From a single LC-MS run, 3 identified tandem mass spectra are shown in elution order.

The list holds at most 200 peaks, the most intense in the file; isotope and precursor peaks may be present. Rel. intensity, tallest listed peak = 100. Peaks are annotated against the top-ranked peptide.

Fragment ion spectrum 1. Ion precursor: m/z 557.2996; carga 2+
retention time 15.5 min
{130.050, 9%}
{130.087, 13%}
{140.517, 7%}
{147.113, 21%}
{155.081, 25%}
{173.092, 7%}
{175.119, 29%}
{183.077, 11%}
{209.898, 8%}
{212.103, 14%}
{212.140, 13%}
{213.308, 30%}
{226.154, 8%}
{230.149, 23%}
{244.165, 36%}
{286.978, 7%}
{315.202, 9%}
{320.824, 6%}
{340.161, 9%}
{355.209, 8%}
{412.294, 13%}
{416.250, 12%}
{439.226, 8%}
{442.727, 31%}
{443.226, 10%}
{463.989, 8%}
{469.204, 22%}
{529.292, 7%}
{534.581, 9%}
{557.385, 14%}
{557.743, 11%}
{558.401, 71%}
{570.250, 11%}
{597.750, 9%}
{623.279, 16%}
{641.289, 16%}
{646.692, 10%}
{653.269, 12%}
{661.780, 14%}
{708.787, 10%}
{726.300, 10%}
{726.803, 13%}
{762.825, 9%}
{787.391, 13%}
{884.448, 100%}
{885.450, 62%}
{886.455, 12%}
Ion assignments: 147.11 = y(1), 244.17 = y(2), 315.20 = y(3), 416.25 = y(4), 787.39 = y(7), 884.45 = y(8), 442.73 = y(8)++, 230.15 = b(2), 130.09 = y(1)-NH3, 226.15 = y(2)-H2O, 212.14 = b(2)-H2O, 155.08 = internal TA-H2O, 173.09 = internal TA, 212.10 = internal PN, 340.16 = internal PNQ, 469.20 = internal PNQE, 570.25 = internal PNQET, 641.29 = internal PNQETA, 443.23 = y(8)++ M+1, 885.45 = y(8) M+1, 886.46 = y(8) M+2
What it could be:
1) TKPNQETAPK: 99%
Theoretical neutral mass: 1112.5826 Da | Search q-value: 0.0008 | Organism: Mus musculus

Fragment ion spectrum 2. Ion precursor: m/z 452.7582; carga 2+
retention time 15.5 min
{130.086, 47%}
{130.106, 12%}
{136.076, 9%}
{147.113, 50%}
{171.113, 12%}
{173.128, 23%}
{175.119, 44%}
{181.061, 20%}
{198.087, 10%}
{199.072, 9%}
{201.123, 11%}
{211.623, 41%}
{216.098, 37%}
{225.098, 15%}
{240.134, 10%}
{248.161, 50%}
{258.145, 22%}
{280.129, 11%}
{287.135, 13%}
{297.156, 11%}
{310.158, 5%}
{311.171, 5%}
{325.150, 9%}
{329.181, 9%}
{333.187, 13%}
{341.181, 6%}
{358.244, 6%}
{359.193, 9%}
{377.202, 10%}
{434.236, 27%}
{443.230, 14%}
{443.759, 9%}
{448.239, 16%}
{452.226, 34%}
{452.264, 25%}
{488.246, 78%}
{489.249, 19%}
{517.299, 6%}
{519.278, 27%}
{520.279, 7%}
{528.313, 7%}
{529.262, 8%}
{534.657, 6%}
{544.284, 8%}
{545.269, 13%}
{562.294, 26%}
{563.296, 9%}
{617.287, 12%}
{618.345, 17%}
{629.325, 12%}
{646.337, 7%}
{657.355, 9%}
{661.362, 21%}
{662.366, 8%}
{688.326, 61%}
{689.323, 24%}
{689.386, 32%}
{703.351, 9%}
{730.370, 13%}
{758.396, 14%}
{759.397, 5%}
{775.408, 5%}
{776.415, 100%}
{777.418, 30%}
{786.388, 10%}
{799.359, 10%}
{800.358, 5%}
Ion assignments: 147.11 = y(1), 248.16 = y(2), 377.20 = y(3), 448.24 = y(4), 519.28 = y(5), 618.35 = y(6), 689.39 = y(7), 776.42 = y(8), 528.31 = b(6), 657.36 = b(7), 329.18 = b(7)++, 758.40 = b(8), 130.09 = y(1)-NH3, 359.19 = y(3)-H2O, 240.13 = internal SAV-H2O, 258.15 = internal SAV, 520.28 = y(5) M+1, 759.40 = b(8) M+1, 777.42 = y(8) M+1
What it could be:
1) KSAVAAETK: 99%
Theoretical neutral mass: 903.5025 Da | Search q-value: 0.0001 | Organism: Mus musculus
Probably co-isolated: QNVQTTGR (2+), giving 175.12 = y(1), 333.19 = y(3), 434.24 = y(4), 562.29 = y(5), 661.36 = y(6), 775.41 = y(7)

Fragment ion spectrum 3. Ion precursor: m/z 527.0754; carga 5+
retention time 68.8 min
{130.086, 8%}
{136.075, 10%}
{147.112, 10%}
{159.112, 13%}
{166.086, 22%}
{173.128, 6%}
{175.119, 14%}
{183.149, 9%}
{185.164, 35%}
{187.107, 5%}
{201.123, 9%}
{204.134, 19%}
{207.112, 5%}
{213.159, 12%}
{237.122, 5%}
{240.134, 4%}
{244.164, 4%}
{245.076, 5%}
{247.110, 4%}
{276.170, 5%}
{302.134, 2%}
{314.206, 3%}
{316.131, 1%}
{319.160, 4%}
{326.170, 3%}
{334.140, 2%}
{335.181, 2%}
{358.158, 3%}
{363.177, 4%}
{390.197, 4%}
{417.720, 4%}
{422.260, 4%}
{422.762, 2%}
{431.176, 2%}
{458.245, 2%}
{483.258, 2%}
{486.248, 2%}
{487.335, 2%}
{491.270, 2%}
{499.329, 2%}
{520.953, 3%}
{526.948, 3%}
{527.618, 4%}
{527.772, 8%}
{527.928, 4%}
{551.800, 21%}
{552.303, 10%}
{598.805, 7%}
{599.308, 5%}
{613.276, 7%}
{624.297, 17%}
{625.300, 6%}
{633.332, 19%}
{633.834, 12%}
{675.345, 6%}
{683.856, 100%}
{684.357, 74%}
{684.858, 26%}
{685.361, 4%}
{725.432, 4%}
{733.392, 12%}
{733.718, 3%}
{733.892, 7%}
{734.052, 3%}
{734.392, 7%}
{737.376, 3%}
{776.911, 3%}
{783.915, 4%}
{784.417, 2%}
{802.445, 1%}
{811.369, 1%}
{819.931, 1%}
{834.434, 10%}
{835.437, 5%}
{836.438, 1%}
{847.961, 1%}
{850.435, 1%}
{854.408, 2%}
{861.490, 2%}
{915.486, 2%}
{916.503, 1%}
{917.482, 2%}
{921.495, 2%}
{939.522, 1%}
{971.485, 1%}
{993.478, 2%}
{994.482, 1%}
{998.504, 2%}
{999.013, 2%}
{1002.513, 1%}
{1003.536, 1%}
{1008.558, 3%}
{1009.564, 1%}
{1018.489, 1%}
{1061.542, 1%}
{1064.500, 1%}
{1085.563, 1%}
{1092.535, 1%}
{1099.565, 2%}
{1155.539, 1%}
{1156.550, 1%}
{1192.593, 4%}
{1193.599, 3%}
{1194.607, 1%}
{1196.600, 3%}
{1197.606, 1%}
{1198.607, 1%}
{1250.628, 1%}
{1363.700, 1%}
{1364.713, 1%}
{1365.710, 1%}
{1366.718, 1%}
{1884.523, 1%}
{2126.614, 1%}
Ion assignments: 147.11 = y(1), 204.13 = y(2), 319.16 = y(3), 390.20 = y(4), 624.30 = y(6), 737.38 = y(7), 834.43 = y(8), 417.72 = y(8)++, 971.49 = y(9), 486.25 = y(9)++, 1196.60 = y(12), 598.81 = y(12)++, 783.92 = y(15)++, 847.96 = y(16)++, 921.50 = y(17)++, 247.11 = b(2), 334.14 = b(3), 130.09 = y(1)-NH3, 187.11 = y(2)-NH3, 302.13 = y(3)-NH3, 316.13 = b(3)-H2O, 358.16 = internal DEI, 363.18 = internal PGAH, 431.18 = internal SVDE, 599.31 = y(12)++ M+1, 625.30 = y(6) M+1, 784.42 = y(15)++ M+1, 835.44 = y(8) M+1, 836.44 = y(8) M+2, 1197.61 = y(12) M+1, 1198.61 = y(12) M+2
What it could be:
1) VM(ox)SVDEIFKIEKPGAHPISFADGK: 99%
Theoretical neutral mass: 2630.3414 Da | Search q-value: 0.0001 | Organism: Mus musculus

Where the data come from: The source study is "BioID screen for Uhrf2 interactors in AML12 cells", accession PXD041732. The sample originates from Mus musculus. Cells lysed in BioID buffer; biotinylated proteins captured on streptavidin Dynabeads, washed, on-bead trypsin digestion overnight; peptides in 3% acetonitrile/0.1% formic acid analysed by LC-MS/MS on a Q Exactive HF. Experimental condition: strain: AML12; material: hepatocyte cell line cells; genotype: doxycycline-inducible Uhrf2-BioID; treatment: doxycycline + MG-132; dose: doxycycline 10 ug/ml, MG-132 5 uM; medium: DMEM, 10% FBS, 1% penicillin/streptomycin, 50 uM biotin; extract: streptavidin pull-down of biotinylated proteins. The enzyme used for digestion was trypsin. Acquired on Q Exactive HF.